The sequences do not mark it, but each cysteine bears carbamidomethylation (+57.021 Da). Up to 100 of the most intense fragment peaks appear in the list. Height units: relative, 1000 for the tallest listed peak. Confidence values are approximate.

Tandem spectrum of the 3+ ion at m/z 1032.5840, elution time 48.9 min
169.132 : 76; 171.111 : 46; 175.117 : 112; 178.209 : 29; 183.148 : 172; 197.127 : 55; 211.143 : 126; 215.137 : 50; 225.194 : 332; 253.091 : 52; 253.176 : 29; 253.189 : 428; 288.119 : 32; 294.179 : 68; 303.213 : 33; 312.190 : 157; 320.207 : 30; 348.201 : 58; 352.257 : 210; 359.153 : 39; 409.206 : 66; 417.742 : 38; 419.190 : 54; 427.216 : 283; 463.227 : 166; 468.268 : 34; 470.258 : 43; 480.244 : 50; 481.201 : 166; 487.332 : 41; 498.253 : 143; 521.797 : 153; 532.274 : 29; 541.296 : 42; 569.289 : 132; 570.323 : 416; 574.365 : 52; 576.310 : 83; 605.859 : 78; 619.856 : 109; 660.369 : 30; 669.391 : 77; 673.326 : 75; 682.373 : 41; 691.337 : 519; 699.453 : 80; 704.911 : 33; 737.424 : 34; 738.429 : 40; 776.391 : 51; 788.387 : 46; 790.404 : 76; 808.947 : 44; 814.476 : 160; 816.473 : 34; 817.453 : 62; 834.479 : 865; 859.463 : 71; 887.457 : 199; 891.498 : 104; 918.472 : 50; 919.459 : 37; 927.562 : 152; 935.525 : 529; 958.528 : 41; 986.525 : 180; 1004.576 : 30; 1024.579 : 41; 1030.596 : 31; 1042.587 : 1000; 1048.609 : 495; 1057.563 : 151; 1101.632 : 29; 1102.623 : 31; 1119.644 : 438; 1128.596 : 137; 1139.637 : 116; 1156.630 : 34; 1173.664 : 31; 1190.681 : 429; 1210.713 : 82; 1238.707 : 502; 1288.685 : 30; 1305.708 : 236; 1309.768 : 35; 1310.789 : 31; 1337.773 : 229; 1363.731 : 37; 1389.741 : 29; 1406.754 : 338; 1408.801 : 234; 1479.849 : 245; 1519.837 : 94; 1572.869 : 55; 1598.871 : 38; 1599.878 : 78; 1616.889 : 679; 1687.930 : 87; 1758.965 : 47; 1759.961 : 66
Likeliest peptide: (+26)-LLVPIHDLDPVVAAPLTDAALTPYSAIKR (leaning)
Neutral mass: 3094.730 Da
Fragment annotation: 175.117 [y1], 303.213 [y2], 487.332 [y4], 574.365 [y5], 737.424 [y6], 834.479 [y7], 417.742 [y7²⁺], 935.525 [y8], 468.268 [y8²⁺], 1048.609 [y9], 1119.644 [y10], 1190.681 [y11], 1305.708 [y12], 1406.754 [y13], 1519.837 [y14], 1616.889 [y15], 808.947 [y15²⁺], 1687.930 [y16], 1758.965 [y17], 253.189 [b2], 352.257 [b3], 699.453 [b6], 814.476 [b7], 927.562 [b8], 1042.587 [b9], 521.797 [b9²⁺], 1139.637 [b10], 570.323 [b10²⁺], 1238.707 [b11], 619.856 [b11²⁺], 1337.773 [b12], 669.391 [b12²⁺], 1408.801 [b13], 704.911 [b13²⁺], 1479.849 [b14], 816.473 [y7-H2O], 817.453 [y7-NH3], 1030.596 [y9-H2O], 1101.632 [y10-H2O], 1102.623 [y10-NH3], 1173.664 [y11-NH3], 1288.685 [y12-NH3], 1389.741 [y13-NH3], 1598.871 [y15-H2O], 1599.878 [y15-NH3], 1363.731 [y26-H2O²⁺], 225.194 [a2], 1210.713 [a11], 169.132 [int VP-CO], 171.111 [int VA], 183.148 [int PI-CO], 197.127 [int VP], 211.143 [int PI], 215.137 [int LT], 253.091 [int HD], 288.119 [int TDA], 294.179 [int PLT-H2O], 312.190 [int PLT], 348.201 [int PIH], 359.153 [int TDAA], 419.190 [int PYSA], 427.216 [int PLTD], 463.227 [int PIHD], 481.201 [int HDLD], 498.253 [int PLTDA], 532.274 [int PYSAI], 569.289 [int PLTDAA], 576.310 [int PIHDL], 660.369 [int PYSAIK], 691.337 [int PIHDLD], 1759.961 [y17+i]

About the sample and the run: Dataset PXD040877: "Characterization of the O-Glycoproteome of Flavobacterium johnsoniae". Source species: Flavobacterium johnsoniae UW101. Sample details: strain: UW101; material: soluble fraction; extract: SDS-PAGE gel bands, trypsin digest. Proteolysis was carried out with trypsin. Run on Orbitrap Fusion Lumos.